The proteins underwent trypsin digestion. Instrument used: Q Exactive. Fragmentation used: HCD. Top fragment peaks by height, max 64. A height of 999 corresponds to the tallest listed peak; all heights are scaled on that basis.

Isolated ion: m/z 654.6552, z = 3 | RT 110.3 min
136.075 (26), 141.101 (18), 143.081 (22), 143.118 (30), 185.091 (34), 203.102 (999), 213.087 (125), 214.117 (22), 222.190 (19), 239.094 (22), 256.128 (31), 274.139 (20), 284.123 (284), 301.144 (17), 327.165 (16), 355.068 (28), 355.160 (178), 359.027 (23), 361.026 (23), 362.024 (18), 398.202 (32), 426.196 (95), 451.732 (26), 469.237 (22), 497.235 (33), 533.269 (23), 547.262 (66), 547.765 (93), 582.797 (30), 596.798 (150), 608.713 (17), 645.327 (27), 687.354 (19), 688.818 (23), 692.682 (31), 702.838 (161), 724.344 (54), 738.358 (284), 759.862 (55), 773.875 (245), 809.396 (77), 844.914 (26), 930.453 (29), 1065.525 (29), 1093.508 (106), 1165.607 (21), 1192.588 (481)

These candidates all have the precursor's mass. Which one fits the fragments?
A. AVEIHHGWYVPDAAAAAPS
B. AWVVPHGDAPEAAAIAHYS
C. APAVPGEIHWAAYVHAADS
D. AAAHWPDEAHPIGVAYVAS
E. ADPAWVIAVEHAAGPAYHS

AVEIHHGWYVPDAAAAAPS, listed as A.

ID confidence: 0.99
Annotation:
136.075,imm. Y
143.081,internal AA
143.118,a2
185.091,y2-H2O
203.102,y2
213.087,internal PD
214.117,internal AAA
256.128,y3-H2O
274.139,y3
284.123,internal PDA
327.165,y4-H2O
355.160,internal PDAA
398.202,y5-H2O
426.196,internal PDAAA
469.237,y6-H2O
497.235,internal PDAAAA
547.262,b9++
596.798,b10++
645.327,b11++
687.354,b6
702.838,b12++
738.358,b13++
773.875,b14++
809.396,b15++
844.914,b16++
930.453,b8
1065.525,a9
1093.508,b9
1192.588,b10